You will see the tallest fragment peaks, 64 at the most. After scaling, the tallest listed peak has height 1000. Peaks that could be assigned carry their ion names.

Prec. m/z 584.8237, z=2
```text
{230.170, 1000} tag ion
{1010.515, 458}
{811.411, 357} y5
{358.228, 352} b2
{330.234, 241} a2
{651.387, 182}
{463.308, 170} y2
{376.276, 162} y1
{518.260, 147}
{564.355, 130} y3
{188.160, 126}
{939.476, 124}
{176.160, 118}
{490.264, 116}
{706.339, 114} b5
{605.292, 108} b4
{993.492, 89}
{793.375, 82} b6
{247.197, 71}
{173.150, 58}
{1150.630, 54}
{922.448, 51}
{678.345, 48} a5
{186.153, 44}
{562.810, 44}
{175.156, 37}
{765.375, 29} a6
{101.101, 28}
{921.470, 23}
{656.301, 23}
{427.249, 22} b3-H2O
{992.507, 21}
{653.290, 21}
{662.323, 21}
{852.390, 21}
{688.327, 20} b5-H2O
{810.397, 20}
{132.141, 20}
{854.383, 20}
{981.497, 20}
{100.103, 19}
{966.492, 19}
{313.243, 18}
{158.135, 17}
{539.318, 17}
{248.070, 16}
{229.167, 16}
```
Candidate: (+229.16)-AGSC(+57.02)TSK(+229.16)
ID confidence: medium, 80%
Could also be: none found
Precursor neutral mass: 1167.633 Da

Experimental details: Biological source: Homo sapiens. Experimental condition: material: secretome (cell culture supernatant). Digest: trypsin. Recorded on Q Exactive.